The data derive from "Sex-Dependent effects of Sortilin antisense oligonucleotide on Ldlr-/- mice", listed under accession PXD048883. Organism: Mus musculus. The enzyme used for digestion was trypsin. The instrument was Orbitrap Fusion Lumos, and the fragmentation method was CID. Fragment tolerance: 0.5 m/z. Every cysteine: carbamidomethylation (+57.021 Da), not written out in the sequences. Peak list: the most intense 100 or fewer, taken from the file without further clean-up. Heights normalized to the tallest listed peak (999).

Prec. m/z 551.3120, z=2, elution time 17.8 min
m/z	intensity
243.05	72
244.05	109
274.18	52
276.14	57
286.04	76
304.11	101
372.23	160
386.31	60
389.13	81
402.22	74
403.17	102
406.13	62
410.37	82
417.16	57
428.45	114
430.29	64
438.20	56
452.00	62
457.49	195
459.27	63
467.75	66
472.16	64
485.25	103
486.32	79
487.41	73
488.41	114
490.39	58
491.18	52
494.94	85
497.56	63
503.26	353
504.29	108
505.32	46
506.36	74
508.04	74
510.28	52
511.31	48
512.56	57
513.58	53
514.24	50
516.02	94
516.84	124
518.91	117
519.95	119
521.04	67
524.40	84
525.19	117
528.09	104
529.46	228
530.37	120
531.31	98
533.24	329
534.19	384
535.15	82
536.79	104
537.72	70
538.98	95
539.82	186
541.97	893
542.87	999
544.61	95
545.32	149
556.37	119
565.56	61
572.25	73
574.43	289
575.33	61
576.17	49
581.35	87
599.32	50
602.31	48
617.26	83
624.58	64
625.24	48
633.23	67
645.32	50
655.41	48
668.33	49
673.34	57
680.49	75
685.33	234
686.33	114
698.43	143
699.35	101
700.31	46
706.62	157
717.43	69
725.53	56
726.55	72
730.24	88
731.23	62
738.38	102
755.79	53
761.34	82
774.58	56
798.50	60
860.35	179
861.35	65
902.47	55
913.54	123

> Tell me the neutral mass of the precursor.
Mass (neutral) 1100.609 Da, computed as (m/z − 1.00728) × 2.

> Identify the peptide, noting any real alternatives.
STDIEAIKPK (99%)

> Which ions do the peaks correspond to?
244.05,y_2
372.23,y_3
485.25,y_4
556.37,y_5
685.33,y_6
798.50,y_7
913.54,y_8
457.49,y_8(2+)
304.11,b_3
417.16,b_4
617.26,b_6
730.24,b_7
668.33,y_6-17
286.04,b_3-18
599.32,b_6-18
276.14,a_3
389.13,a_4
541.97,p-18(2+)
686.33,y_6+i

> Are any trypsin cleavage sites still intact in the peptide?
Count: 0.

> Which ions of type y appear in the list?
y2, y3, y4, y5, y6, y7 and y8.

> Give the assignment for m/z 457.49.
The annotation at m/z 457.49 is y_8(2+), which stands for the last 8 residues (DIEAIKPK), charge 2+.